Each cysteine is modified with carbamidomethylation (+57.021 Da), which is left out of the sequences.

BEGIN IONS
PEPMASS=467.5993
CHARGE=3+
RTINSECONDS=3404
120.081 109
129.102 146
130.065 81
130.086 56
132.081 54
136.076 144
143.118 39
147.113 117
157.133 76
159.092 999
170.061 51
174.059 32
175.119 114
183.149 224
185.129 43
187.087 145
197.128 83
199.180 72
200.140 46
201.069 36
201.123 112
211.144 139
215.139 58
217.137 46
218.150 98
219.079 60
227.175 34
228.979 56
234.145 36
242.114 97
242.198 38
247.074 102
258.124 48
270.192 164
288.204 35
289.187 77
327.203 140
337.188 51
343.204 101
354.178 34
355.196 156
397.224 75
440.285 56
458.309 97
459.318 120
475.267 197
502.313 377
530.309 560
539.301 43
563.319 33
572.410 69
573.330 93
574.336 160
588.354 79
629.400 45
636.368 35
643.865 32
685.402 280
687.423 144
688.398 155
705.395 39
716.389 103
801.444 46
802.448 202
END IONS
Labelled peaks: 147.113 is y1 +K, 218.150 is y2 +A, 289.187 is y3 +A, 475.267 is y4 +W, 588.354 is y5 +I, 685.402 is y6 +P, 343.204 is y6²⁺, 270.192 is b2 +RI, 530.309 is b4 +PY, 716.389 is b5 +W, 129.102 is y1-H2O, 130.086 is y1-NH3, 200.140 is y2-H2O, 201.123 is y2-NH3, 175.119 is b3-H2O²⁺, 242.198 is a2, 502.313 is a4, 183.149 is internal IP-CO, 211.144 is internal IP, 258.124 is internal WA, 397.224 is internal WPI, 539.301 is internal PIWAA, 136.076 is Y immonium, 159.092 is W immonium
Proposed peptides: {"RIPYWPIWAAK": "99%"}
Mods: none | Elemental formula: C71H101N17O13 | Calculated mass: 1399.7765 Da | Error: -0.3 ppm | Matched intensity: 59% | Bond coverage: 8 of 10 | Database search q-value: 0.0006 | Measured neutral mass: 1399.776 Da

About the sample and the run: Conditions of this sample: organism: Metallosphaera javensis and Candidatus Micrarchaeota ARM-1; material: whole cells; treatment: co-culture with symbiont ARM-1. The digest was prepared with trypsin. Data were collected with HCD fragmentation on Orbitrap Exploris 480.